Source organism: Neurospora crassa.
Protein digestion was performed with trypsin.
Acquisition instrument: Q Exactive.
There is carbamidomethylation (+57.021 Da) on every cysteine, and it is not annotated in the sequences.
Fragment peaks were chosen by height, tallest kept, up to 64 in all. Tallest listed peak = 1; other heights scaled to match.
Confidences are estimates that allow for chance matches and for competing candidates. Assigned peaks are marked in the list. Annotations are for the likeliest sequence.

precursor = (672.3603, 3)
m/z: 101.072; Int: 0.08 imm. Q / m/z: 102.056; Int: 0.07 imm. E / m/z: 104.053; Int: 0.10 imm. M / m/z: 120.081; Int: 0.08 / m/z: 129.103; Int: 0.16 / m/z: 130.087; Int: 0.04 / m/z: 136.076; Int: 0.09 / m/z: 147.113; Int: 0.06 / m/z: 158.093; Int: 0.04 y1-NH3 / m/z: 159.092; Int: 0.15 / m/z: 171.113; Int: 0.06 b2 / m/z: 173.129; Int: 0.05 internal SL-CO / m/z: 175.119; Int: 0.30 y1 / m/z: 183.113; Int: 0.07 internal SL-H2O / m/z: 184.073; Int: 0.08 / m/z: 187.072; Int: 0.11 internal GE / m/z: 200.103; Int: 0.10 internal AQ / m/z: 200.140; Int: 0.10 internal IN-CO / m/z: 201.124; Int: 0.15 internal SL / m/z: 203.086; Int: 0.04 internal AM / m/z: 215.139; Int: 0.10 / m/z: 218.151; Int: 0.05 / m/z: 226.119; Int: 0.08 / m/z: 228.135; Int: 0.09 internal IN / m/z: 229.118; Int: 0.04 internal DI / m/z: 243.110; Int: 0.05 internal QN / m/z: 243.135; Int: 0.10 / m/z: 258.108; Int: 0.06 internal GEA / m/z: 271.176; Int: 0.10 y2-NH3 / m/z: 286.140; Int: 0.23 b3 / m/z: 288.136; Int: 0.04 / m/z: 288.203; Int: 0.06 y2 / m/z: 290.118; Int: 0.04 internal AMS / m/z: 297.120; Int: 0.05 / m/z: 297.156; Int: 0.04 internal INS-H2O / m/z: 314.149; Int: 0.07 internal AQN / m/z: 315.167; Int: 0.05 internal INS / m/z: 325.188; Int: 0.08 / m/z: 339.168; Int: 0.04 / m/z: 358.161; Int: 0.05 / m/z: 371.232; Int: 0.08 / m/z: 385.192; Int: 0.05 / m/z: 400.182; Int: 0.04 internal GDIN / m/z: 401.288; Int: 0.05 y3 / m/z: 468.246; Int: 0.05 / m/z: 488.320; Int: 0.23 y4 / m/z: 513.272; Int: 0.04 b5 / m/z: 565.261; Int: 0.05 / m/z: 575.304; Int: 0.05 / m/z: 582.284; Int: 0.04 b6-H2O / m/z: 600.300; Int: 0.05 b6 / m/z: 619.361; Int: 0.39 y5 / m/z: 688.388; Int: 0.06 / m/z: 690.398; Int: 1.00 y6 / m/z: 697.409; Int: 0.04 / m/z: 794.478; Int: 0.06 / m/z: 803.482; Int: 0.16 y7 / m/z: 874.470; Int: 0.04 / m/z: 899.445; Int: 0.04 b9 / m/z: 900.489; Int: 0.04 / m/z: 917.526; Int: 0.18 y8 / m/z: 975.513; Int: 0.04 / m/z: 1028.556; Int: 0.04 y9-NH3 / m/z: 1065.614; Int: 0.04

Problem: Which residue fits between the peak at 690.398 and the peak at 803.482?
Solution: A difference of 113.084 is observed; it matches leucine or isoleucine (L/I), residue mass 113.084.

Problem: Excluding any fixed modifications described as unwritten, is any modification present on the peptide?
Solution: The answer is no.

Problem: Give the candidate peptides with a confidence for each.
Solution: LGDINSLGEAQNIAMSLLR
Certainty: 99%

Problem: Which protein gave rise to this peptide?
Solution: DNAJ domain-containing protein (NCU00170, Q7RXN8), residues 453 to 471.